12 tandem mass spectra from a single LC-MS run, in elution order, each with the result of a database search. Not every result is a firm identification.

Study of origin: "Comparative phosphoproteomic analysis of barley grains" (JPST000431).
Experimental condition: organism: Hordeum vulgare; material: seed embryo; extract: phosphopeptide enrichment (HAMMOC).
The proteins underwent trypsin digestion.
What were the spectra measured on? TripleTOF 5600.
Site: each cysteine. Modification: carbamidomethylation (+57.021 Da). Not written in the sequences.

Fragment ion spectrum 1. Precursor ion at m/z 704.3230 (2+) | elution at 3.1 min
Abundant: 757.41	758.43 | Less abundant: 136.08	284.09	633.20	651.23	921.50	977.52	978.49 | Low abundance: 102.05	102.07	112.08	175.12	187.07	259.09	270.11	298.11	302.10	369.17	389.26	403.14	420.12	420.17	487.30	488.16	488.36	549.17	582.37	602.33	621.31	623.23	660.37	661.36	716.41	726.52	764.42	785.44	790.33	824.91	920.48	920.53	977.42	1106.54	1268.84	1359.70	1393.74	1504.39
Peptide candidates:
#1 DGEEGYPGDVTIR (confidence 0.99)
Monoisotopic mass: 1406.6314 Da
Error: +0.0 ppm
Residues the ladder does not order: D1-E3, G8-V10, T11-I12
Fragment annotation: 757.41: y(7) | 977.52: y(9) | 651.23: b(6) | 136.08: imm Y | 633.20: b(6)-H2O | 187.07: internal GE | 302.10: b(3) | 175.12: y(1) | 1106.54: y(10) | 270.11: internal PGD | 920.48: y(8) | 259.09: internal EE | 389.26: y(3) | 488.16: b(5) | 660.37: y(6)

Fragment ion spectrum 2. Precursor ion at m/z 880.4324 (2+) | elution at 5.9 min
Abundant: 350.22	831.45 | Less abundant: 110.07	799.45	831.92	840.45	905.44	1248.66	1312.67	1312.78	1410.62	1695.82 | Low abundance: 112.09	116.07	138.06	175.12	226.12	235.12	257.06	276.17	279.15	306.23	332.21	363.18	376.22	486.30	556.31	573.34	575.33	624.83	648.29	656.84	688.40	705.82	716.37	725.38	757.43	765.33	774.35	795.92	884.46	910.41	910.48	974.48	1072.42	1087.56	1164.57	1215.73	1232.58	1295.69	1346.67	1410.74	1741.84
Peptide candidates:
#1 VLHPQLS(+79.97)GQM(+15.99)SPLTR (confidence 0.99)
Monoisotopic mass: 1758.8488 Da
Error: +0.8 ppm
Residues the ladder does not order: V1-L2, P4-Q5, G8-M10, P12-L13, T14-R15
Fragment annotation: 831.45: prec-H3PO4++ | 350.22: b(3) | 1312.67: y(12)-H3PO4 | 1410.62: y(12) | 110.07: imm H | 905.44: y(8) | 725.38: y(13)-H3PO4++ | 757.43: b(7)-H3PO4 | 774.35: y(13)++ | 486.30: y(4) | 656.84: y(12)-H3PO4++ | 575.33: b(5) | 705.82: y(12)++ | 332.21: b(3)-H2O | 765.33: y(13)-H2O++ | 1087.56: y(10)-H3PO4 | 974.48: y(9)-H3PO4 | 235.12: internal HP | 276.17: y(2) | 573.34: y(5) | 112.09: imm R-NH3 | 556.31: y(5)-NH3 | 648.29: y(11)-H2O++ | 1072.42: y(9)

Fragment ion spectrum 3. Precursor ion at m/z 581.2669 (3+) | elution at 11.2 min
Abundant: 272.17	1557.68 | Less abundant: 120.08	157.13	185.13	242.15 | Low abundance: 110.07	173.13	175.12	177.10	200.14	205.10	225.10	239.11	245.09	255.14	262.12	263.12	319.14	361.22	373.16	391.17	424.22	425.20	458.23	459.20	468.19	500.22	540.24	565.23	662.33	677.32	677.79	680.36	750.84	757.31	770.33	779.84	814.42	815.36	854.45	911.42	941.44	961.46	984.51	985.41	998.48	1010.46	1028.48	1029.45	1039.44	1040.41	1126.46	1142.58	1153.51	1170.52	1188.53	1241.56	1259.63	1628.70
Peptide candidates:
#1 LAGFNLSSSSHTST(+79.97)PR (confidence 0.50)
#2 LAGFNLSSSSHTS(+79.97)TPR (confidence 0.15)
#3 LAGFNLSSSSHT(+79.97)STPR (confidence 0.15)
#4 LAGFNLSSSS(+79.97)HTSTPR (confidence 0.05)
#5 something unlisted (confidence 0.15)
The peaks do not settle the modification site.
Fragment annotation, assuming the first: 272.17: y(2) | 1557.68: y(14) | 185.13: b(2) | 157.13: a(2) | 242.15: b(3) | 120.08: imm F | 177.10: internal GF-CO | 1126.46: y(10) | 1628.70: y(15) | 175.12: y(1) | 255.14: y(2)-NH3 | 110.07: imm H | 239.11: internal HT | 770.33: y(14)-H2O++ | 205.10: internal GF | 680.36: y(6)-H3PO4 | 1039.44: y(9) | 262.12: internal FN | 1028.48: y(10)-H3PO4 | 941.44: y(9)-H3PO4

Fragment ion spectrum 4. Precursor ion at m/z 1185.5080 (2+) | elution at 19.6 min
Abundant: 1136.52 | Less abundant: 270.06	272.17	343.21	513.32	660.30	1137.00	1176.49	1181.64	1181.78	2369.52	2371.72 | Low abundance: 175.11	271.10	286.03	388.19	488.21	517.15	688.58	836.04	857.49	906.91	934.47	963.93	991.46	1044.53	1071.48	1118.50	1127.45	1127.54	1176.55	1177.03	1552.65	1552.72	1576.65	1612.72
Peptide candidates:
#1 (-17.03)-QVGYGATGTGTHDAGGYGGS(+79.97)GIAPR (confidence 0.85)
#2 something unlisted (confidence 0.15)
Monoisotopic mass: 2369.0074 Da
Error: -2.5 ppm
Residues the ladder does not order: Q1-G5, A6-T7, G8-T9, G10-A14, G15-Y17, G18-S20, G21-I22, P24-R25
Fragment annotation: 1136.52: prec-H3PO4++ | 272.17: y(2) | 1176.49: prec-H2O++ | 343.21: y(3) | 513.32: y(5) | 660.30: b(7) | 1044.53: y(12)-H3PO4 | 1071.48: y(11) | 488.21: b(5) | 1576.65: b(17) | 1552.65: y(16) | 1612.72: y(18)-H3PO4

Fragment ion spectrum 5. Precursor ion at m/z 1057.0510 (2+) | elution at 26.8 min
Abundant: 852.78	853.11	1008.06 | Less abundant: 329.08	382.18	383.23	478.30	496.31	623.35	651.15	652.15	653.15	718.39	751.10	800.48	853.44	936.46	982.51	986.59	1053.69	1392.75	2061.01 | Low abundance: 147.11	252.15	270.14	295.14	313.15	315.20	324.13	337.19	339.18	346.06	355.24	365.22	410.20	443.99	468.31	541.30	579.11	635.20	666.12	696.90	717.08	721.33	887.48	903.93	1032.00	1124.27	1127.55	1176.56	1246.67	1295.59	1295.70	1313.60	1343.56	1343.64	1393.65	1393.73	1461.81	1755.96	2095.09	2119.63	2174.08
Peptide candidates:
#1 KLPSQS(+79.97)PPPDSVPASTALIK (confidence 0.70)
#2 KLPS(+79.97)QSPPPDSVPASTALIK (confidence 0.20)
The peaks do not settle the modification site.
Fragment annotation, assuming the first: 1008.06: prec-H3PO4++ | 1392.75: y(14) | 623.35: b(6)-H3PO4 | 800.48: y(8) | 936.46: y(18)++ | 986.59: y(10) | 887.48: y(18)-H3PO4++ | 1295.70: y(13) | 696.90: y(14)++ | 1313.60: b(12) | 541.30: internal PASTAL | 721.33: b(6) | 313.15: internal PSQ | 1295.59: b(12)-H2O | 147.11: y(1) | 1393.65: b(13)-NH3 | 1461.81: y(15)-H3PO4

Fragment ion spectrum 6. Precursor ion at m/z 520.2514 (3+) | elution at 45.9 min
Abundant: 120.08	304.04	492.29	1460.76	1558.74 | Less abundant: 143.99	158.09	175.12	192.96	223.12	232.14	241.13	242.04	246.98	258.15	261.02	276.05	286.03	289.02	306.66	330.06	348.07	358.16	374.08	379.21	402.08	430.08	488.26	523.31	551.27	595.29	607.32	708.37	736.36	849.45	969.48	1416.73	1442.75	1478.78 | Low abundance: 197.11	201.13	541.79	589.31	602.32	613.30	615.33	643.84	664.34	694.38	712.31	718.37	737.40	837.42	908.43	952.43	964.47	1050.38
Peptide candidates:
#1 TRT(+79.97)RDLEDLFGR (confidence 0.95)
#2 T(+79.97)RTRDLEDLFGR (confidence 0.05)
The peaks do not settle the modification site.
Monoisotopic mass: 1557.7301 Da
Error: +1.5 ppm
Residues the ladder does not order: T1-R2, T3-R4
Fragment annotation, assuming the first: 1558.74: prec | 492.29: y(4) | 120.08: imm F | 969.48: b(8)-H3PO4 | 607.32: y(5) | 379.21: y(3) | 258.15: b(2) | 306.66: b(5)-H3PO4++ | 849.45: y(7) | 736.36: y(6) | 232.14: y(2) | 175.12: y(1) | 241.13: b(2)-NH3 | 358.16: internal DLE | 158.09: y(1)-NH3 | 952.43: b(7) | 602.32: y(10)-H3PO4++ | 964.47: y(8) | 541.79: b(9)-H3PO4++ | 589.31: y(5)-H2O | 643.84: b(11)-H3PO4++

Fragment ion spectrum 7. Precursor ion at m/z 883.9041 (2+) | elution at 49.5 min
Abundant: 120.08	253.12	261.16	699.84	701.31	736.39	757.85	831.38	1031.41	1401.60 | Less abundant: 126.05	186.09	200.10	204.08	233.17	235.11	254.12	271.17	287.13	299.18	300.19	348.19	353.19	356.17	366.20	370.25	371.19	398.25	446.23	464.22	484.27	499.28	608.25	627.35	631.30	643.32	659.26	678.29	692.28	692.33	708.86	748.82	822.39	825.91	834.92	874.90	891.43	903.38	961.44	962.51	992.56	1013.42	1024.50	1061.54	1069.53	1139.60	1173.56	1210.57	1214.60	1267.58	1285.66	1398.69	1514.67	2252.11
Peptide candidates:
#1 AGASS(+79.97)SSFKQPSSVIFS (confidence 0.50)
#2 AGASSS(+79.97)SFKQPSSVIFS (confidence 0.30)
#3 AGASSSS(+79.97)FKQPSSVIFS (confidence 0.15)
The peaks do not settle the modification site.
Fragment annotation, assuming the first: 757.85: b(15)++ | 831.38: b(16)++ | 701.31: b(14)++ | 253.12: y(2) | 120.08: imm F | 736.39: y(7) | 1401.60: b(14) | 1031.41: b(10) | 874.90: prec-H2O++ | 366.20: y(3) | 903.38: b(9) | 348.19: y(3)-H2O | 834.92: prec-H3PO4++ | 992.56: y(9) | 1514.67: b(15) | 822.39: b(16)-H2O++ | 371.19: internal PSSV | 235.11: y(2)-H2O | 300.19: internal SVI | 708.86: b(15)-H3PO4++ | 1013.42: b(10)-H2O | 200.10: b(3) | 287.13: b(4) | 608.25: b(12)++ | 1139.60: y(10)

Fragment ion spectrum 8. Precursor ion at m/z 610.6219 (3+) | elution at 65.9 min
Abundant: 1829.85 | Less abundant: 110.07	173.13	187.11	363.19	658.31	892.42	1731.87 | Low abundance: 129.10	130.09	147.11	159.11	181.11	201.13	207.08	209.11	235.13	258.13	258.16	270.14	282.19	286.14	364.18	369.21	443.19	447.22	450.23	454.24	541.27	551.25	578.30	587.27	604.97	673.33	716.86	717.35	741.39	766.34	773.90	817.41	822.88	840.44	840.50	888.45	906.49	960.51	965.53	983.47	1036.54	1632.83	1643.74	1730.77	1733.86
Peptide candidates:
#1 VSLSVERS(+79.97)PHAHSSEK (confidence 0.90)
#2 VSLS(+79.97)VERSPHAHSSEK (confidence 0.10)
The peaks do not settle the modification site.
Monoisotopic mass: 1828.8469 Da
Error: -1.6 ppm
Residues the ladder does not order: L3-S8, P9-H10, H12-S13, S14-E15
Fragment annotation, assuming the first: 1829.85: prec | 110.07: imm H | 187.11: b(2) | 892.42: y(8) | 658.31: y(6) | 363.19: y(3) | 587.27: y(5) | 716.86: y(13)-H3PO4++ | 147.11: y(1) | 159.11: a(2) | 1632.83: y(15)-H3PO4 | 840.44: b(8)-H3PO4 | 1730.77: y(15) | 1643.74: y(14) | 673.33: y(12)-H3PO4++ | 369.21: b(4)-H2O

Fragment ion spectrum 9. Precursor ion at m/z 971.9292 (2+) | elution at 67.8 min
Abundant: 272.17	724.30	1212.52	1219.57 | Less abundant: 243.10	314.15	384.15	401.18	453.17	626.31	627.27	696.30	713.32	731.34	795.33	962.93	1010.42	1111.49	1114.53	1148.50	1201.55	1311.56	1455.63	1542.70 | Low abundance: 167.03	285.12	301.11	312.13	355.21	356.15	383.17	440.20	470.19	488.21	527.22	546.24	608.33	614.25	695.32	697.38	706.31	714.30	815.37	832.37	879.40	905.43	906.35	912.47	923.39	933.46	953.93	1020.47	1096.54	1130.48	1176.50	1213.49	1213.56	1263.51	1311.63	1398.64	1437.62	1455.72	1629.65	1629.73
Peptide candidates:
#1 GANASSGSVTTSQAPSST(+79.97)PR (confidence 0.95)
Monoisotopic mass: 1941.8429 Da
Error: +0.5 ppm
Residues the ladder does not order: G1-N3, S8-V9, P15-T18, P19-R20
Fragment annotation: 724.30: y(6) | 272.17: y(2) | 1212.52: y(11) | 1219.57: b(14) | 795.33: y(7) | 1111.49: y(10) | 962.93: prec-H2O++ | 713.32: b(9)-H2O | 1010.42: y(9) | 401.18: b(5) | 1455.63: y(14) | 243.10: b(3) | 731.34: b(9) | 1114.53: y(11)-H3PO4 | 384.15: b(5)-NH3 | 626.31: y(6)-H3PO4 | 1148.50: b(13) | 1201.55: b(14)-H2O | 314.15: b(4) | 1542.70: y(15) | 832.37: b(10) | 383.17: b(5)-H2O | 470.19: b(6)-H2O | 488.21: b(6) | 697.38: y(7)-H3PO4 | 714.30: b(9)-NH3 | 1020.47: b(12) | 355.21: y(3)-H3PO4 | 614.25: b(8)-H2O | 923.39: y(8) | 1629.73: y(16) | 815.37: y(16)++ | 1398.64: y(13) | 527.22: b(7)-H2O | 1437.62: y(14)-H2O

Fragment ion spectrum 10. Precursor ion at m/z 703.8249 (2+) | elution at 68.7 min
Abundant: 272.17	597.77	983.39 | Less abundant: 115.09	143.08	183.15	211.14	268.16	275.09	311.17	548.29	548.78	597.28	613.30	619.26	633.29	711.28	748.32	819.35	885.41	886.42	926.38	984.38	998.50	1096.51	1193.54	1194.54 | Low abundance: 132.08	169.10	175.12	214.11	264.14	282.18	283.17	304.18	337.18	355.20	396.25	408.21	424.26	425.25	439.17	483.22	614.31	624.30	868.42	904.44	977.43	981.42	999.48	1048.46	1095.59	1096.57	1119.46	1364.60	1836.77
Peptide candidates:
#1 AAAPLGSQGTNS(+79.97)PR (confidence 0.98)
Monoisotopic mass: 1405.6351 Da
Error: +0.1 ppm
Residues the ladder does not order: S7-Q8, G9-N11, P13-R14
Fragment annotation: 272.17: y(2) | 983.39: y(9) | 597.28: y(11)++ | 885.41: y(9)-H3PO4 | 613.30: y(6)-H3PO4 | 711.28: y(6) | 268.16: internal PLG | 548.29: y(11)-H3PO4++ | 926.38: y(8) | 998.50: y(10)-H3PO4 | 311.17: b(4) | 115.09: a(2) | 1193.54: y(11) | 282.18: internal APL | 424.26: b(5) | 439.17: y(3) | 355.20: internal PLGS

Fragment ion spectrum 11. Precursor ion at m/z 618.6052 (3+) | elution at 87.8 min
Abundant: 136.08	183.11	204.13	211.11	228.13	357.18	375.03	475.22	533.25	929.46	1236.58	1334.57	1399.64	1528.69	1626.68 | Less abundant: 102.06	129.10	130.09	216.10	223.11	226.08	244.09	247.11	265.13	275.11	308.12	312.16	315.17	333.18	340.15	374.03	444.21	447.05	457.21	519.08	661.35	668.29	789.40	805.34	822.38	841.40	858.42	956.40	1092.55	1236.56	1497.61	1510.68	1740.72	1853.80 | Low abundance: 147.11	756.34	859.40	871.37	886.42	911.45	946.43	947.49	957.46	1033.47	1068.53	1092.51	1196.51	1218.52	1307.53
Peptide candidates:
#1 LNEYGSYAS(+79.97)QKAEEGK (confidence 0.99)
Monoisotopic mass: 1852.7880 Da
Error: +3.1 ppm
Residues the ladder does not order: G5-A8, A12-E13
Fragment annotation: 228.13: b(2) | 136.08: imm Y | 1334.57: y(12) | 929.46: y(9)-H3PO4 | 533.25: y(5) | 1236.58: y(12)-H3PO4 | 211.11: b(2)-NH3 | 1399.64: y(13)-H3PO4 | 357.18: b(3) | 1626.68: y(14) | 1528.69: y(14)-H3PO4 | 204.13: y(2) | 340.15: b(3)-NH3 | 315.17: y(3)-H2O | 1853.80: prec | 333.18: y(3) | 1740.72: y(15) | 1497.61: y(13) | 661.35: y(6) | 805.34: y(14)-NH3++ | 129.10: y(1)-H2O | 244.09: internal NE | 226.08: internal NE-H2O | 1092.55: y(10)-H3PO4 | 308.12: internal YGS | 444.21: y(4)-H2O | 789.40: y(7) | 216.10: internal NE-CO | 956.40: y(8) | 858.42: y(8)-H3PO4 | 147.11: y(1)

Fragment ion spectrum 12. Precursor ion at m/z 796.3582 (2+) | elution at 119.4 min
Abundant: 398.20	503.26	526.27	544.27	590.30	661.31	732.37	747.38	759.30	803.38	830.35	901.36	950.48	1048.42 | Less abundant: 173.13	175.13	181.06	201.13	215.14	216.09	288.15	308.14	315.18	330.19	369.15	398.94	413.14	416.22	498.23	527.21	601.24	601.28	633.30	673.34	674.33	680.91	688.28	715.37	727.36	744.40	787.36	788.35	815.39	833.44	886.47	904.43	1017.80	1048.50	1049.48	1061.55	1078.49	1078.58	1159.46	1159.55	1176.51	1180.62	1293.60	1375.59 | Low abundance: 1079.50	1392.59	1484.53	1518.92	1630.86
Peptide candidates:
#1 SLNTQFAAASSTAS(+79.97)R (confidence 0.80)
#2 SLNTQFAAASS(+79.97)TASR (confidence 0.10)
#3 SLNTQFAAASST(+79.97)ASR (confidence 0.05)
The peaks do not settle the modification site.
Fragment annotation, assuming the first: 950.48: y(10)-H3PO4 | 661.31: y(7)-H3PO4 | 830.35: y(8) | 747.38: prec-H3PO4++ | 759.30: y(7) | 503.26: y(5)-H3PO4 | 398.20: b(4)-H2O | 732.37: y(8)-H3PO4 | 544.27: b(5) | 526.27: b(5)-H2O | 416.22: y(4)-H3PO4 | 688.28: y(6) | 201.13: b(2) | 787.36: prec-H2O++ | 673.34: b(6)-H2O | 1159.46: y(11)-NH3 | 1176.51: y(11) | 315.18: y(3)-H3PO4 | 601.24: y(5) | 1293.60: y(13)-H3PO4